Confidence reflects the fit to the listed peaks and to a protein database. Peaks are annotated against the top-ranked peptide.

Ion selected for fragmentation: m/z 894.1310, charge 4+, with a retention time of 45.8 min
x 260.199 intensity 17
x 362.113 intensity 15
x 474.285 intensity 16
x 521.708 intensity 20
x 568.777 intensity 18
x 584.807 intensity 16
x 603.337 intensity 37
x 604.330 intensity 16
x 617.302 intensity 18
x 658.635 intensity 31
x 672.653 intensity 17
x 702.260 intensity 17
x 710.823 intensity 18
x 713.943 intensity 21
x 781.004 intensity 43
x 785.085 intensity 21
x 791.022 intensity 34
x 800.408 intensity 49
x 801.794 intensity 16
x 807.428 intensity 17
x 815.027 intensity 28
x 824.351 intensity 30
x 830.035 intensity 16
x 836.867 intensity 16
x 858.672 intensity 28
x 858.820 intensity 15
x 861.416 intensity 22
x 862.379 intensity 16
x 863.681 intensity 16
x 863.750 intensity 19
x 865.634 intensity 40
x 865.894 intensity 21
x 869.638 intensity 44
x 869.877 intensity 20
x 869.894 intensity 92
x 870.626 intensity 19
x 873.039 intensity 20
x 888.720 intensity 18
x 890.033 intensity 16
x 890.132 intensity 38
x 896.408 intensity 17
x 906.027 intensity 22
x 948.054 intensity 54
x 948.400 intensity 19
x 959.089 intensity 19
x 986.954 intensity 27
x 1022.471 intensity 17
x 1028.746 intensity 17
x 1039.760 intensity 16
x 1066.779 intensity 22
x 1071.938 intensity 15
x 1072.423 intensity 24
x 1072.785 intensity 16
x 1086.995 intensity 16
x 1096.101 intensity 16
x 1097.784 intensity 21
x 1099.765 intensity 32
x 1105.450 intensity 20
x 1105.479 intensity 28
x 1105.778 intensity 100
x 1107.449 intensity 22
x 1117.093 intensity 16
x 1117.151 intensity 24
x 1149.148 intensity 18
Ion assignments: y2 at 260.199, b4 at 362.113, y4 at 474.285, y5 at 603.337, b16^2+ at 800.408, y14^2+ at 858.820, y7 at 861.416, precursor-98^4+ at 869.638, precursor-98^4+ M+1 at 869.894, b26^3+ at 948.054, b19^2+ at 986.954, b20^2+ at 1022.471, b29^3+ at 1072.423, b21^2+ at 1086.995, b30^3+ at 1105.450, y9 at 1105.479
Proposed sequence: C[Carbamidomethyl]GSGPVHISGQHLVAVEEDAES[Phospho]EDEEEEDVKL, very likely, 85%
Mods: carbamidomethylation on C1 and phosphorylation on S22; Monoisotopic mass: 3572.5138 Da; Precursor mass error: -5.3 ppm; Matched intensity: 31%; Bonds covered: 13 of 31; Protein's organism: Homo sapiens; Peptide ends: one end was not made by the enzyme

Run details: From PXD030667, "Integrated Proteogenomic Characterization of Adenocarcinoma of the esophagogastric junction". Species of origin: Homo sapiens. Enzyme: trypsin. Instrument for these spectra: autoflex.